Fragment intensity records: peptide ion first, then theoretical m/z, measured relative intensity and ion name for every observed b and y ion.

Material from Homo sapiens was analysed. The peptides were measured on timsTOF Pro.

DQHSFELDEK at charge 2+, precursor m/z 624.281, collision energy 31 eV
  m/z 276.155 intensité 31 (y2)
  m/z 381.152 intensité 33 (b3)
  m/z 391.182 intensité 67 (y3)
  m/z 468.184 intensité 61 (b4)
  m/z 504.266 intensité 100 (y4)
  m/z 615.252 intensité 33 (b5)
  m/z 633.309 intensité 12 (y5)
  m/z 744.295 intensité 47 (b6)
  m/z 780.377 intensité 65 (y6)
  m/z 857.379 intensité 74 (b7)
  m/z 867.409 intensité 62 (y7)
  m/z 972.406 intensité 53 (b8)
  m/z 1004.468 intensité 31 (y8)
  m/z 1101.448 intensité 57 (b9)

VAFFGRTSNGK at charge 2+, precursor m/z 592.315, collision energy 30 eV
  m/z 318.181 intensité 79 (b3)
  m/z 678.372 intensité 100 (b6)
  m/z 866.448 intensité 19 (y8)
  m/z 866.452 intensité 60 (b8)
  m/z 1013.516 intensité 83 (y9)

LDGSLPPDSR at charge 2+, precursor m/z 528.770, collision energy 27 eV
  m/z 262.151 intensité 26 (y2)
  m/z 377.178 intensité 57 (y3)
  m/z 474.231 intensité 16 (y4)
  m/z 486.256 intensité 34 (b5)
  m/z 571.283 intensité 100 (y5)
  m/z 684.367 intensité 29 (y6)
  m/z 771.400 intensité 33 (y7)
  m/z 828.421 intensité 42 (y8)
  m/z 943.448 intensité 17 (y9)

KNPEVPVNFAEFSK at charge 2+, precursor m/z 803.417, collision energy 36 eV
  m/z 243.145 intensité 39 (b2)
  m/z 381.213 intensité 35 (y3)
  m/z 469.241 intensité 50 (b4)
  m/z 510.256 intensité 28 (y4)
  m/z 568.309 intensité 64 (b5)
  m/z 581.293 intensité 15 (y5)
  m/z 728.361 intensité 14 (y6)
  m/z 842.404 intensité 18 (y7)
  m/z 941.473 intensité 6 (y8)
  m/z 1038.526 intensité 100 (y9)
  m/z 1137.594 intensité 26 (y10)
  m/z 1266.636 intensité 6 (y11)
  m/z 1363.689 intensité 22 (y12)
  m/z 1372.690 intensité 11 (b12)
  m/z 1477.732 intensité 6 (y13)

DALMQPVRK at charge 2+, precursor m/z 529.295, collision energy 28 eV
  m/z 300.155 intensité 42 (b3)
  m/z 402.282 intensité 16 (y3)
  m/z 431.196 intensité 24 (b4)
  m/z 499.335 intensité 74 (y4)
  m/z 559.254 intensité 10 (b5)
  m/z 627.394 intensité 100 (y5)
  m/z 758.434 intensité 47 (y6)
  m/z 871.518 intensité 17 (y7)
  m/z 911.477 intensité 17 (b8)

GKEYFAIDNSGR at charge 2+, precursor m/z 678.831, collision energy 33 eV
  m/z 232.140 intensité 4 (y2)
  m/z 315.166 intensité 56 (b3)
  m/z 319.172 intensité 18 (y3)
  m/z 433.215 intensité 26 (y4)
  m/z 478.230 intensité 32 (b4)
  m/z 548.242 intensité 48 (y5)
  m/z 625.298 intensité 18 (b5)
  m/z 661.326 intensité 61 (y6)
  m/z 696.335 intensité 24 (b6)
  m/z 732.363 intensité 100 (y7)
  m/z 809.419 intensité 16 (b7)
  m/z 879.432 intensité 47 (y8)
  m/z 924.446 intensité 11 (b8)
  m/z 1038.489 intensité 25 (b9)
  m/z 1042.495 intensité 40 (y9)
  m/z 1171.538 intensité 51 (y10)
  m/z 1182.543 intensité 18 (b11)

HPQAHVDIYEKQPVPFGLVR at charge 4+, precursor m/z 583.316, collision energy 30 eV
  m/z 444.293 intensité 31 (y4)
  m/z 570.848 intensité 63 (y10++)
  m/z 571.274 intensité 48 (b5)
  m/z 591.361 intensité 44 (y5)
  m/z 595.783 intensité 61 (b10++)
  m/z 659.831 intensité 56 (b11++)
  m/z 688.414 intensité 100 (y6)
  m/z 884.535 intensité 45 (y8)
  m/z 1140.689 intensité 64 (y10)
  m/z 1190.559 intensité 27 (b10)

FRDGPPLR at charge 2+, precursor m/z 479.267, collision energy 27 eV
  m/z 288.203 intensité 20 (y2)
  m/z 304.177 intensité 20 (b2)
  m/z 385.256 intensité 8 (y3)
  m/z 419.204 intensité 48 (b3)
  m/z 476.225 intensité 33 (b4)
  m/z 482.309 intensité 25 (y4)
  m/z 539.330 intensité 100 (y5)
  m/z 573.278 intensité 36 (b5)
  m/z 654.357 intensité 43 (y6)
  m/z 670.331 intensité 15 (b6)
  m/z 783.415 intensité 28 (b7)

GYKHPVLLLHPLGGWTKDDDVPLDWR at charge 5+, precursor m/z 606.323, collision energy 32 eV
  m/z 343.685 intensité 100 (y5++)
  m/z 361.198 intensité 60 (y2)
  m/z 476.225 intensité 34 (y3)
  m/z 486.246 intensité 56 (b4)
  m/z 579.843 intensité 34 (b10++)
  m/z 589.309 intensité 57 (y4)
  m/z 686.362 intensité 100 (y5)
  m/z 834.972 intensité 63 (b15++)
  m/z 900.457 intensité 32 (y7)
  m/z 908.535 intensité 16 (b8)
  m/z 1021.619 intensité 47 (b9)
  m/z 1122.084 intensité 60 (b20++)
  m/z 1130.511 intensité 32 (y9)

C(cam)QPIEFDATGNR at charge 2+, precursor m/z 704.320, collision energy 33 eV
  m/z 289.096 intensité 67 (b2)
  m/z 518.268 intensité 43 (y5)
  m/z 633.295 intensité 79 (y6)
  m/z 890.371 intensité 44 (b7)
  m/z 909.406 intensité 100 (y8)
  m/z 1022.490 intensité 61 (y9)
  m/z 1119.543 intensité 79 (y10)

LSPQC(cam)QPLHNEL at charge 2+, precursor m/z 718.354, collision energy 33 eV
  m/z 426.235 intensité 32 (b4)
  m/z 512.246 intensité 100 (y4)
  m/z 586.265 intensité 45 (b5)
  m/z 625.330 intensité 11 (y5)
  m/z 714.324 intensité 12 (b6)
  m/z 722.383 intensité 61 (y6)
  m/z 811.377 intensité 10 (b7)
  m/z 850.442 intensité 11 (y7)
  m/z 1010.472 intensité 32 (y8)
  m/z 1061.520 intensité 30 (b9)
  m/z 1138.531 intensité 11 (y9)
  m/z 1175.563 intensité 11 (b10)
  m/z 1235.584 intensité 20 (y10)